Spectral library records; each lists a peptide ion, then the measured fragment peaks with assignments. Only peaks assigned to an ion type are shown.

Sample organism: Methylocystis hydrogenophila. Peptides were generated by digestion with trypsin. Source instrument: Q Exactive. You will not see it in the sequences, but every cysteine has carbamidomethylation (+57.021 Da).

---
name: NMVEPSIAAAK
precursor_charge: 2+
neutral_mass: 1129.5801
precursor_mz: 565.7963
mz_array: [84.081, 86.097, 104.053, 129.102, 147.113, 218.096, 229.064, 229.118, 246.091, 289.186, 328.132, 329.200, 345.159, 360.224, 440.251, 657.393, 768.426, 786.435, 885.504]
intensity_array: [85, 307, 165, 140, 95, 999, 115, 100, 772, 118, 93, 119, 409, 183, 83, 867, 206, 501, 596]
ion: ["immonium K-NH3", "immonium L/I", "immonium M", "y1-H2O+", "y1+", "a2+", "b2-NH3+", "int. VE", "b2+", "y3+", "b3-NH3+", "y7++", "b3+", "y4+", "int. PSIAA", "y7+", "y8-H2O+", "y8+", "y9+"]
Certainty: confident, 99%